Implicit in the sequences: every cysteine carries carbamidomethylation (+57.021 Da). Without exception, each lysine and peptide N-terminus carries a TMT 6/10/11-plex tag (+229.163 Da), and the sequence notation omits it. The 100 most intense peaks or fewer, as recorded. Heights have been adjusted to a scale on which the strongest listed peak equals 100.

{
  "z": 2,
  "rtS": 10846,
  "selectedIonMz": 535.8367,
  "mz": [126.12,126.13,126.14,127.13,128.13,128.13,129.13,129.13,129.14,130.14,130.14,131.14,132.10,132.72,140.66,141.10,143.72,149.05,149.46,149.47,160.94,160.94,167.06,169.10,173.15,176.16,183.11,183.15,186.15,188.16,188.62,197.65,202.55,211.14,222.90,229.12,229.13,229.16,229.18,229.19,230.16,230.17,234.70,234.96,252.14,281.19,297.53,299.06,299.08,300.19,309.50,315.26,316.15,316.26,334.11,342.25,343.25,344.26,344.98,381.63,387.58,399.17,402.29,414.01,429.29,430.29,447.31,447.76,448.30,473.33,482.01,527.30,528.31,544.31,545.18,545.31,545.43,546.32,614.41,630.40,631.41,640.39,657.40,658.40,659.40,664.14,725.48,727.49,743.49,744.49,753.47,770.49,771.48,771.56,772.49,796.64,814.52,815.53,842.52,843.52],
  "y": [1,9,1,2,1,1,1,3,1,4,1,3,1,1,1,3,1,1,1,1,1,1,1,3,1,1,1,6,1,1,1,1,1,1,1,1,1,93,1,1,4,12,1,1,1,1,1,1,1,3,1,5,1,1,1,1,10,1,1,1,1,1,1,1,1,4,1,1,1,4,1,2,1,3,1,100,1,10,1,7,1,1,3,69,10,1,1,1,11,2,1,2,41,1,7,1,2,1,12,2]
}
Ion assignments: [(132.10, "y1 +I"), (229.16, "y2 +P"), (300.19, "y3 +A"), (343.25, "b1 +L"), (430.29, "b2 +S"), (545.31, "b3 +D"), (658.40, "b4 +L"), (771.48, "b5 +L"), (842.52, "b6 +A"), (211.14, "y2-H2O"), (527.30, "b3-H2O"), (640.39, "b4-H2O"), (753.47, "b5-H2O"), (315.26, "a1"), (402.29, "a2"), (630.40, "a4"), (743.49, "a5"), (814.52, "a6"), (141.10, "internal-AP-CO"), (169.10, "internal-AP"), (229.12, "internal-DL"), (316.15, "internal-SDL"), (230.17, "whole tag"), (126.12, "reporter"), (126.13, "reporter"), (126.14, "reporter"), (127.13, "reporter"), (128.13, "reporter"), (128.13, "reporter"), (129.13, "reporter"), (129.13, "reporter"), (129.14, "reporter"), (130.14, "reporter"), (130.14, "reporter"), (131.14, "reporter"), (230.16, "y2 isotope"), (316.26, "a1 isotope"), (344.26, "b1 isotope"), (528.31, "b3-H2O isotope"), (546.32, "b3 isotope"), (631.41, "a4 isotope"), (659.40, "b4 isotope"), (744.49, "a5 isotope"), (772.49, "b5 isotope"), (815.53, "a6 isotope"), (843.52, "b6 isotope")]
Peptide call: LSDLLAPI 99%
Modifications: only the fixed ones; Precursor error: +0.2 ppm; Matched intensity: 93%; Bonds covered: 7 of 7; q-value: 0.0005; Taxon: Homo sapiens; Observed mass: 1069.659 Da; Termini: one end was not made by the enzyme; Order not fixed by the main ion series: none

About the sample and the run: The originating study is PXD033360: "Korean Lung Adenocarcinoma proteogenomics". Sample organism: Homo sapiens. Sample details: material: lung tissue; clinical group: never-smoker lung adenocarcinoma without EGFR or ALK alteration; extract: tryptic peptides, high-pH reversed-phase fraction, global proteome; fraction: 12. The sample was digested using trypsin. Instrument: Q Exactive, HCD.